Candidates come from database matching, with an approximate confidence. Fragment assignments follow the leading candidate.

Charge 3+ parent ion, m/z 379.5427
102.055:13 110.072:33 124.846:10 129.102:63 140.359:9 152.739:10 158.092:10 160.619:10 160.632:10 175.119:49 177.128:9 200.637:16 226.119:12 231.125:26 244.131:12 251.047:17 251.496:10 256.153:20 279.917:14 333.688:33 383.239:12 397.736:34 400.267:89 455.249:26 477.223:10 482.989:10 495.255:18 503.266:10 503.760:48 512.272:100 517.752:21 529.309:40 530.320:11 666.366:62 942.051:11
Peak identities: y1 at 175.119, y3 at 400.267, y3++ at 200.637, y4 at 529.309, y5 at 666.366, y5++ at 333.688, y6++ at 397.736, y7++ at 455.249, y8++ at 512.272, y1-NH3 at 158.092, y3-NH3 at 383.239, y4-H2O++ at 256.153, y8-H2O++ at 503.266, y8-NH3++ at 503.760, internal-DK at 244.131, imm E at 102.055, imm H at 110.072
Suggested sequence: LNDKHEPKR - very strong
Formula: C48H81N17O15
Calculated monoisotopic mass: 1135.6098 Da
Precursor mass error: -3.1 ppm
Share of listed intensity explained: 68%
Bonds covered: 7 of 8
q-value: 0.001
Protein match: DNA gyrase subunit B (gyrB, A0AAW9CYM0)
Protein's organism: Burkholderia thailandensis

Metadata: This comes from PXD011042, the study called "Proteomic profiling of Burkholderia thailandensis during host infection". Species listed for the study: Homo sapiens and Burkholderia thailandensis. Recorded for this sample: extract: total lysate (input); fraction: gel band 10. Enzymatic digestion was performed using trypsin. Spectrometer: Q Exactive.